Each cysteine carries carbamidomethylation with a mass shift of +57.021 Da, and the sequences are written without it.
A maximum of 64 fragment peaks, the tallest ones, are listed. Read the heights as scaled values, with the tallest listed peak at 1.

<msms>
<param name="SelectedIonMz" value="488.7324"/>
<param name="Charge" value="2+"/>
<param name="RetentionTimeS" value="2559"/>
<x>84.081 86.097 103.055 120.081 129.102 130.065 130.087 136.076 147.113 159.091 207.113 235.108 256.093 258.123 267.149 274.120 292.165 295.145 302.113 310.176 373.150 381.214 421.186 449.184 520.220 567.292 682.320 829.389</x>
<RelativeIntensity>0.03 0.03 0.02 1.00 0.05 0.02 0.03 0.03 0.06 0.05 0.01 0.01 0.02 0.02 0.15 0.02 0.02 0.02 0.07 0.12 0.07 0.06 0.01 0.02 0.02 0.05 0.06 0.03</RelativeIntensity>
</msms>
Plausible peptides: {"FFDWAYK": "99%"}
Theoretical neutral mass: 975.4491 Da
Matched intensity: 96%
Bonds covered: 6 of 6
Order not shown by the fragments: none
Labelled peaks: Imm-F at 120.08 | a2 at 267.15 | y2 at 310.18 | DWA internal at 373.15 | DW internal at 302.11 | y5 at 682.32 | y1 at 147.11 | y3 at 381.21 | Imm-W at 159.09 | y1-H2O at 129.10 | y4 at 567.29 | Imm-K-NH3 at 84.08 | y6 at 829.39 | y1-NH3 at 130.09 | Imm-Y at 136.08 | FDWA internal at 520.22 | WA internal at 258.12 | FDW internal at 449.18 | DW-CO internal at 274.12 | y2-H2O at 292.17 | b2 at 295.15 | AY-CO internal at 207.11 | WAY internal at 421.19 | AY internal at 235.11

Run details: Proteins were cut into peptides with trypsin. The spectra come from Q Exactive HF, and fragmentation was by HCD.